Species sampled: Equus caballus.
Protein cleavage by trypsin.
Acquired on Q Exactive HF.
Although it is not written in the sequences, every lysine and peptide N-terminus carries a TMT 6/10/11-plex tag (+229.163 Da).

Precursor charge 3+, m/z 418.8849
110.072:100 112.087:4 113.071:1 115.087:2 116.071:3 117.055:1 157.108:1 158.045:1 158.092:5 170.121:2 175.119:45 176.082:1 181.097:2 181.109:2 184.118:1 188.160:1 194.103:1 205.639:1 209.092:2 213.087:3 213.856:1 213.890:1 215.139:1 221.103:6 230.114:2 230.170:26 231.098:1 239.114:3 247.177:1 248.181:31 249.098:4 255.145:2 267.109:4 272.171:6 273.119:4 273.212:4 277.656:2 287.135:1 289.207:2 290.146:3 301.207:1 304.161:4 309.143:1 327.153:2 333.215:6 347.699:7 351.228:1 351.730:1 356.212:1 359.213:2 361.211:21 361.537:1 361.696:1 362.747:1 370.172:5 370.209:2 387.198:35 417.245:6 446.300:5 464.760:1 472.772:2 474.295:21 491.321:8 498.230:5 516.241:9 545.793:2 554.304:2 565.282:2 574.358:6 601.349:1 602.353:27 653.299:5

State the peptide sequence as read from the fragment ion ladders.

Precursor (3+) at m/z 418.8849: neutral mass 1253.633 Da.

y series, C-terminal end first, starting from the mass of water plus a proton (19.018):
y1 175.119: +156.101 = R
y2 272.171: +97.052 = P
y3 387.198: +115.027 = D
y4 516.241: +129.043 = E
y5 653.299: +137.058 = H
Whole peptide (MH+) minus the last y ion: 601.34 = tentatively W + W, after taking off the terminal +229.16

Together the steps give [gap 601.34]HEDPR, with each open stretch written as its mass.

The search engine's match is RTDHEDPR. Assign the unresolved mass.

Gap 601.34 -> [TMT6plex]-RTD (601.339)
Total: 1253.632 Da calculated, 1253.633 Da from the precursor.

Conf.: 0.99
Explained peaks: 110.072: imm(H); 112.087: imm(R-NH3); 157.108: y1-H2O; 158.092: y1-NH3; 175.119: y1; 194.103: y3^2; 213.087: DP internal; 230.170: cleaved tag; 239.114: HE-CO internal; 249.098: HE-H2O internal; 255.145: y2-NH3; 267.109: HE internal; 272.171: y2; 327.153: y5^2; 361.696: b4-NH3^2; 370.172: y3-NH3; 370.209: b4^2; 387.198: y3; 498.230: y4-H2O; 516.241: y4; 653.299: y5